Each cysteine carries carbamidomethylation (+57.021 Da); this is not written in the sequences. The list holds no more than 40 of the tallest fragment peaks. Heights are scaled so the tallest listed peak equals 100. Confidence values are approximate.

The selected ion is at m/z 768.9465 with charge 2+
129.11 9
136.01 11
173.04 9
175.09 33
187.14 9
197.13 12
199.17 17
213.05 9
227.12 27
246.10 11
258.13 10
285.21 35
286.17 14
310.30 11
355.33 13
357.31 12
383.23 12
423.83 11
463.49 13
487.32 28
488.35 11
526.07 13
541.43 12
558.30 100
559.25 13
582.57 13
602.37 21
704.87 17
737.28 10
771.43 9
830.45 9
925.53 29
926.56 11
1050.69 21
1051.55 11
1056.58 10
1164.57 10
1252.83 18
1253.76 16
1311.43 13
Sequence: AGRPVLIEVDLAGAR (prob. 99%)
Modified residues: none | Chemical formula: C67H117N21O20 | Calculated monoisotopic mass: 1535.8784 Da | Precursor error: +0.0 ppm | Intensity explained: 49% | Bond coverage: 9 of 14 | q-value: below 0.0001 | Neutral mass: 1535.878 Da
Peak annotations: b2 (129.11), y1 (175.09), y2 (246.10), b3 (285.21), y4-NH3 (357.31), y9-H2O^2 or b5-H2O (463.49), y5 (487.32), y5+i (488.35), b10^2 (526.07), b11^2 (582.57), y6 (602.37), y13^2 (704.87), y8 (830.45), y9-H2O (925.53), b10 (1050.69), b10+i (1051.55), y10 (1056.58), y12 (1252.83), y12+i (1253.76)

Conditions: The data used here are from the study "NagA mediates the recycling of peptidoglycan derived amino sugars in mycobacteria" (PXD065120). Species sampled: Mycolicibacterium smegmatis. The peptides result from digestion with trypsin. Spectra were acquired on Orbitrap Fusion. Low-resolution MS/MS; allow 0.5 m/z on fragment masses.